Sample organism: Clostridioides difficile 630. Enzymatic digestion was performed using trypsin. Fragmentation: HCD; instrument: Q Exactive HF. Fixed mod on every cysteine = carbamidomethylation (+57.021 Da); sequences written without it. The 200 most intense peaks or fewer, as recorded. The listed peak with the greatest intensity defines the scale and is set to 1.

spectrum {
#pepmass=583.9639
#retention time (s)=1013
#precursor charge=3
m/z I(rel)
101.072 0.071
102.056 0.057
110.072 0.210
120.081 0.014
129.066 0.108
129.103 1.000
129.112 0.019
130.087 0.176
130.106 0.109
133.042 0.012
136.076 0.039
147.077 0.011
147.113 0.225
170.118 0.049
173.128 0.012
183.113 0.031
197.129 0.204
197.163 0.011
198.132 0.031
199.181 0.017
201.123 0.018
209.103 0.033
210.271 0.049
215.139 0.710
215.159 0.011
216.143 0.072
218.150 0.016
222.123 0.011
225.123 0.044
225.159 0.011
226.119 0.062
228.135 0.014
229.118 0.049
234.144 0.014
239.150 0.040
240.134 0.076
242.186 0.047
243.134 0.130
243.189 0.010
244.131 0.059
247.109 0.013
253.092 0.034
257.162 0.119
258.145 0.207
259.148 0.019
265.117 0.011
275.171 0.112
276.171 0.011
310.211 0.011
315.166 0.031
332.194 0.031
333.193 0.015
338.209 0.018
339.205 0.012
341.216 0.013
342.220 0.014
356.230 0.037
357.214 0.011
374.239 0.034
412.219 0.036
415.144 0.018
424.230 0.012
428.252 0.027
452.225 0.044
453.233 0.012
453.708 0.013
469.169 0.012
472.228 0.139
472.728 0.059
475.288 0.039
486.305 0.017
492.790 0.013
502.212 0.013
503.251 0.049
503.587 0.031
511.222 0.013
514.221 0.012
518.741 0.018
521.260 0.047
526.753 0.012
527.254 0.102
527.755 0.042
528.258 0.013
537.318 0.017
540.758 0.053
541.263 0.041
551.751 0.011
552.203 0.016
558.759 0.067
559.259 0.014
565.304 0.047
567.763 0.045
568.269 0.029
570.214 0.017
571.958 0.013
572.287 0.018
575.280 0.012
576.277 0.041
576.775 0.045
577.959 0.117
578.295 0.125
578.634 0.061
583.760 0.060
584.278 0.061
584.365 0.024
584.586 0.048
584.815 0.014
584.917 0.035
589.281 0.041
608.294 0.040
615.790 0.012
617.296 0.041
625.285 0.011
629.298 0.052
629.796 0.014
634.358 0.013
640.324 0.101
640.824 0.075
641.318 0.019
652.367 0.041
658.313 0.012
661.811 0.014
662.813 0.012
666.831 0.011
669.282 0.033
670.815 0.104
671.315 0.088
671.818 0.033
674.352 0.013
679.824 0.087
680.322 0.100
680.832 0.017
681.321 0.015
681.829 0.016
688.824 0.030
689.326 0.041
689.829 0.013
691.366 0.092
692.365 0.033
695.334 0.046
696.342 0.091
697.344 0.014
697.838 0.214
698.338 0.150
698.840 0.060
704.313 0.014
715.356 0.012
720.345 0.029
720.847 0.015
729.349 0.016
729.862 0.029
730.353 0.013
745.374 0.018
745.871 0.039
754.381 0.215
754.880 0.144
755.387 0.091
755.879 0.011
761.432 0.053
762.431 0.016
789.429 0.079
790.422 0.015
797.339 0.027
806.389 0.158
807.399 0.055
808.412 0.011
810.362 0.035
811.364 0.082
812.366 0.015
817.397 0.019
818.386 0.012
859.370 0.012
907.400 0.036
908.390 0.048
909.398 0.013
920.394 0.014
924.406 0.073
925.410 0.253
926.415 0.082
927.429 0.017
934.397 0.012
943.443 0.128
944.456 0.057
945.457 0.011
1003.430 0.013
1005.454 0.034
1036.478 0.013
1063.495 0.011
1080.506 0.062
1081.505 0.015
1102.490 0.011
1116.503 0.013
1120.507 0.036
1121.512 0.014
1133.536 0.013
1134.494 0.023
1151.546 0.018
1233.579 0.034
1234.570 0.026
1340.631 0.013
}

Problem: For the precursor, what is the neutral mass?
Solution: Result 1748.870 Da; calc: (m/z − 1.00728) × 3.

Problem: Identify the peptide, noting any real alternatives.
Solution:
#1 EIIDKAHHDSETVQK, probability 99%

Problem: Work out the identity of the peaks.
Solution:
147.11,y_1
275.17,y_2
374.24,y_3
475.29,y_4
691.37,y_6
806.39,y_7
943.44,y_8
472.23,y_8^2+
1080.51,y_9
540.76,y_9^2+
1151.55,y_10
576.28,y_10^2+
640.32,y_11^2+
697.84,y_12^2+
754.38,y_13^2+
243.13,b_2
688.82,b_12^2+
129.10,y_1-H2O
130.09,y_1-NH3
257.16,y_2-H2O
258.15,y_2-NH3
356.23,y_3-H2O
357.21,y_3-NH3
1133.54,y_10-H2O
567.76,y_10-NH3^2+
689.33,y_12-NH3^2+
745.37,y_13-H2O^2+
745.87,y_13-NH3^2+
225.12,b_2-H2O
338.21,b_3-H2O
652.37,b_6-H2O
789.43,b_7-H2O
521.26,b_9-H2O^2+
629.30,b_11-H2O^2+
679.82,b_12-H2O^2+
729.35,b_13-H2O^2+
102.06,a_1
215.14,a_2
577.96,prec-H2O^3+
173.13,int. TV-CO
183.11,int. TV-H2O
201.12,int. TV
209.10,int. AH
228.14,int. VQ
229.12,int. ID
244.13,int. DK
253.09,int. HD
315.17,int. DKA
428.25,int. IDKA
452.23,int. DKAH
469.17,int. HDSE
101.07,imm(Q)
110.07,imm(H)
130.11,y_1-H2O isotope
216.14,a_2 isotope
259.15,y_2-NH3 isotope
472.73,y_8^2+ isotope
541.26,y_9^2+ isotope
568.27,y_10-NH3^2+ isotope
576.78,y_10^2+ isotope
578.30,prec-H2O^3+ isotope
578.63,prec-H2O^3+ 2nd isotope
629.80,b_11-H2O^2+ isotope
640.82,y_11^2+ isotope
680.32,b_12-H2O^2+ isotope
689.83,y_12-NH3^2+ isotope
692.37,y_6 isotope
698.34,y_12^2+ isotope
698.84,y_12^2+ 2nd isotope
754.88,y_13^2+ isotope
755.39,y_13^2+ 2nd isotope
807.40,y_7 isotope
1081.51,y_9 isotope

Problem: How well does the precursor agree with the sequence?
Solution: The expected m/z is 583.9637, making the error +0.3 ppm.

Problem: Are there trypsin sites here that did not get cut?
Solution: 1, C-terminal to K5.

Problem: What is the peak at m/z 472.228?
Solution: The peak at m/z 472.228 is the ion y_8^2+, which here means the last 8 residues (HDSETVQK), charge 2+.